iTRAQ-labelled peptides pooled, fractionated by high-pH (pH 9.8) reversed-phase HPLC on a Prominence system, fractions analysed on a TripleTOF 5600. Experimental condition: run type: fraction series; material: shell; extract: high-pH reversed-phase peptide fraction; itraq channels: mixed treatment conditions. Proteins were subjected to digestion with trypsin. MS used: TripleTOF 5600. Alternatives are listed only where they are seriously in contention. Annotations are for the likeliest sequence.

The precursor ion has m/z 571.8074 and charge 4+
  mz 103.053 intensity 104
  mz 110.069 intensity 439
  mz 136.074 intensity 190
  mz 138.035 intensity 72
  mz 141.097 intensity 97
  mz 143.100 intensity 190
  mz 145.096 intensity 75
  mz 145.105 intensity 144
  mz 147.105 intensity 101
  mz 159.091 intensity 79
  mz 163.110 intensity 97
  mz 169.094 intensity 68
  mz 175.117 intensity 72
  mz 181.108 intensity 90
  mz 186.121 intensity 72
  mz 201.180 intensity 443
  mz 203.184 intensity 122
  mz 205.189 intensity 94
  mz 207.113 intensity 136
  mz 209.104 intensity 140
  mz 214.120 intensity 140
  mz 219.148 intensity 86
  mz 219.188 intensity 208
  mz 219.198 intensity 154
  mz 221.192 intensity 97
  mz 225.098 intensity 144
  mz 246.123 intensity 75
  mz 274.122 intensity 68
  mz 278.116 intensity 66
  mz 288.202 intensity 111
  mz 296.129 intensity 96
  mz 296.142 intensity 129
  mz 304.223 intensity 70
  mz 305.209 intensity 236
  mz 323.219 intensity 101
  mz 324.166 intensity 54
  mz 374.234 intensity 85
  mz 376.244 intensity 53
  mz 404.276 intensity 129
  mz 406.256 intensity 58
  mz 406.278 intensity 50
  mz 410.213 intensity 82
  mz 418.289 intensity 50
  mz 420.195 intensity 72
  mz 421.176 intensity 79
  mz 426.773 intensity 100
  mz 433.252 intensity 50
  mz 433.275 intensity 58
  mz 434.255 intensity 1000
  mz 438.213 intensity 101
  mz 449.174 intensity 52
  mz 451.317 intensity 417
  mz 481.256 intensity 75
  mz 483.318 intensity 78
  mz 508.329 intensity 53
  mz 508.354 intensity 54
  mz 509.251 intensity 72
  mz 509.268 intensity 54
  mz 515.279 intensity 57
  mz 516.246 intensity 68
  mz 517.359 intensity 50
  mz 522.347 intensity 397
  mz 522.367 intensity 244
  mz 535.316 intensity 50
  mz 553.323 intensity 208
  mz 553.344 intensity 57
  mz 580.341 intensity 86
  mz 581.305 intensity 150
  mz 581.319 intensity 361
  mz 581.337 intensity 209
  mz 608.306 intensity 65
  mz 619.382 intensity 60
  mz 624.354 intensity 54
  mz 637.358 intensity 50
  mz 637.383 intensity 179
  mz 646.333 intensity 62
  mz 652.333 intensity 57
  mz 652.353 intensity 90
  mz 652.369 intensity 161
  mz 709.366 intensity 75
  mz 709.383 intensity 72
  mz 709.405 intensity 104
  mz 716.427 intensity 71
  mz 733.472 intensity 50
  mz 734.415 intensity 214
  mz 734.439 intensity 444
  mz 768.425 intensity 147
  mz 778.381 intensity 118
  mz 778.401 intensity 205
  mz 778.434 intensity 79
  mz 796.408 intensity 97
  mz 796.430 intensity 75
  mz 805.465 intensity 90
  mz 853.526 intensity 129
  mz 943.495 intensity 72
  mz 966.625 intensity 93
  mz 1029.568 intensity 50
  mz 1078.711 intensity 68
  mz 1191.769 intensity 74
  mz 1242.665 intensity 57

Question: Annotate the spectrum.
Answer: H immonium 110.07, tag ion 305.21, int(VSH) 324.17, a1 406.26, b1 434.26, y1 451.32, y7++ 515.28, y2 522.35, a2 553.32, b2 581.32, a3 624.35, y3 637.38, b3 652.35, b4 709.38, y4 734.44, b5-H2O 778.40, b5 796.41, y5 805.47, b6 943.50, y7 1029.57, y9 1242.67

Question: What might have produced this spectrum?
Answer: [iTRAQ8plex]-EFAGSFVNVSHAPN[Deamidated]AK[iTRAQ8plex]
Reliability: very strong
Other candidates: none

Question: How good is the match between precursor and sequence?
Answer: theoretical_mz=571.8100; error=-4.6 ppm.

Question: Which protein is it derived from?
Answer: Tyrosinase copper-binding domain-containing protein (Ahy_B03g063277, A0A444ZWV1), residues 509 to 524 (shared; other genes: 1).

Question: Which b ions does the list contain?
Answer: b1, b2, b3, b4, b5 and b6.

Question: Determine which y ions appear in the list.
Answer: y1, y2, y3, y4, y5, y7 and y9.